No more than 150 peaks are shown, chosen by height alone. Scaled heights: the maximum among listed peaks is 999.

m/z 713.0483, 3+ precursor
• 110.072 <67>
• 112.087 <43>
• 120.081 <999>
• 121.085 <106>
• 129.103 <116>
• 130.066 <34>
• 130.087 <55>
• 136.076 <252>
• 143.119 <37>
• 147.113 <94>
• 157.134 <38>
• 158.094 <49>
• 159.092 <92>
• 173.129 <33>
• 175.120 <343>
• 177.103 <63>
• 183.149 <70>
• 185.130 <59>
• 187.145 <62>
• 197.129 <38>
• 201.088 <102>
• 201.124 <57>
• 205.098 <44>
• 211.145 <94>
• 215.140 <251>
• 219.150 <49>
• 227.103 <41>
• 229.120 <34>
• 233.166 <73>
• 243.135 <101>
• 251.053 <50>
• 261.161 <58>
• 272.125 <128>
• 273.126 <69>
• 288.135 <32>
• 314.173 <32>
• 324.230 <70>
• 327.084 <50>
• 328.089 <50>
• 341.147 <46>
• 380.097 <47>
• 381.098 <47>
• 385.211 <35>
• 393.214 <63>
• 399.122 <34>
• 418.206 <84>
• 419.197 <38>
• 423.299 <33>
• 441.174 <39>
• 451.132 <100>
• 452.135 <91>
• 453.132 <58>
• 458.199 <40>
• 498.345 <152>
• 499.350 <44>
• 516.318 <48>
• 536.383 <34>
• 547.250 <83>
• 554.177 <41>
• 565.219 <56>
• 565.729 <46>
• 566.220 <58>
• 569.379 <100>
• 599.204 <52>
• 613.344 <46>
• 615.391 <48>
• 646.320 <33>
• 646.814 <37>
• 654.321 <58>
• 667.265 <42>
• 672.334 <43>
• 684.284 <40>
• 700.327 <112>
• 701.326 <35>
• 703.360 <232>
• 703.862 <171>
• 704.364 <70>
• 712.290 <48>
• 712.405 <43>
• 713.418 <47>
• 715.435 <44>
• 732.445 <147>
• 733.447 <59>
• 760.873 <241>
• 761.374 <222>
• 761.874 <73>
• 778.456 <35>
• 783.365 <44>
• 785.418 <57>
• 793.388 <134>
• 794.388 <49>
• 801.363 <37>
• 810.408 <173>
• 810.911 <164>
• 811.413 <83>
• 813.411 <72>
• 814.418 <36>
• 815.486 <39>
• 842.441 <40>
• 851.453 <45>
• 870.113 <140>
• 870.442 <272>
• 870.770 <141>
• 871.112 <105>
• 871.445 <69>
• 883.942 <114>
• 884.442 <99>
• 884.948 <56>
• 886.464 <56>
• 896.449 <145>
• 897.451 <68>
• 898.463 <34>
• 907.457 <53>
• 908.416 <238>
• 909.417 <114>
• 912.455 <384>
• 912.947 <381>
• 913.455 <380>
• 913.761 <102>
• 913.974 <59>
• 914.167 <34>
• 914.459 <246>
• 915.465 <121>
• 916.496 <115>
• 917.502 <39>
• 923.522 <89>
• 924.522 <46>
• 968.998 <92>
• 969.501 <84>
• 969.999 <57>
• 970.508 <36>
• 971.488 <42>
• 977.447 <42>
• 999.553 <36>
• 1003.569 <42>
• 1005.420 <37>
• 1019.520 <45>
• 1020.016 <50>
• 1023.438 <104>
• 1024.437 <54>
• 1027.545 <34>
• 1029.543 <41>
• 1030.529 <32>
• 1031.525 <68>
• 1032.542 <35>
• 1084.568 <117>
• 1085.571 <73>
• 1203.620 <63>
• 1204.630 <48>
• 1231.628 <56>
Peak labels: 175.120 y1 +R, 498.345 y4 +PLI, 569.379 y5 +A, 732.445 y6 +Y, 907.457 y16^2, 211.145 b2 +IP, 324.230 b3 +I, 536.383 b5 +IV, 923.522 b9, 158.094 y1-NH3, 815.486 y7-CH4SO, 183.149 a2, 423.299 internal PIIV, 112.087 imm R-NH3, 120.081 imm F, 136.076 imm Y, 121.085 imm F 13C, 499.350 y4 13C, 733.447 y6 13C, 924.522 b9 13C
Sequences that fit:
1) IPIIVTGNDFSTM[Oxidation]YAPLIR: 0.90
Chemical formula: C98H157N23O28S
Calculated mass: 2136.1289 Da
Explained intensity: 21%
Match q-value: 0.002
Likely also present: LEGERDITLGFVDLLRDDFVEQDR, 4+, precursor 713.36. Ions: 243.135 b2, 418.206 y3, 547.250 y4, 646.320 y5, 700.327 b6, 793.388 y6, 813.411 b7, 908.416 y7, 914.459 b8, 1023.438 y8, 1027.545 b9, 1084.568 b10

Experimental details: Cleaved with trypsin. Fragment ions were generated by HCD.